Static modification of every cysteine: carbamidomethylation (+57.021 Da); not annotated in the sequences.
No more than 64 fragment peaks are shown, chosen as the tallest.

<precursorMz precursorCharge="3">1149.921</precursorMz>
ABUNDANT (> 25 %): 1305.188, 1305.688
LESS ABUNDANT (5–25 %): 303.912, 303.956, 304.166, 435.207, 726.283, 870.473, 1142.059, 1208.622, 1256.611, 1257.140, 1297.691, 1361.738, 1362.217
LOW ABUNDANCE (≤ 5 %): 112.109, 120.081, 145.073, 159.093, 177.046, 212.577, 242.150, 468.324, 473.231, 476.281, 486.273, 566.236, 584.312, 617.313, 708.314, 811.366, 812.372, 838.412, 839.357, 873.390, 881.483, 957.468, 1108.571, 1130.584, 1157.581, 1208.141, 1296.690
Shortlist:
1) GVFMMCIPPPNVTGSLHLGHALTNAIQDSLTR 60%
2) none of these 40%
Annotation:
mz,ion
476.281,y(4)
1208.141,y(23)²⁺
1305.188,y(25)²⁺
1361.738,y(26)²⁺
304.166,b(3)
435.207,b(4)
566.236,b(5)
726.283,b(6)
839.357,b(7)
1296.690,y(25)-NH3²⁺
811.366,a(7)
120.081,Imm-F
1305.688,y(25)²⁺ 13C

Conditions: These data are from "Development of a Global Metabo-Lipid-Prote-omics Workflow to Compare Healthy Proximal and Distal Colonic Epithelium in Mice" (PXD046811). Sample organism: Mus musculus. Sample conditions: genotype: wild type; health: healthy. The proteins were cleaved with trypsin. The spectra come from Q Exactive HF-X, and fragmentation was by HCD.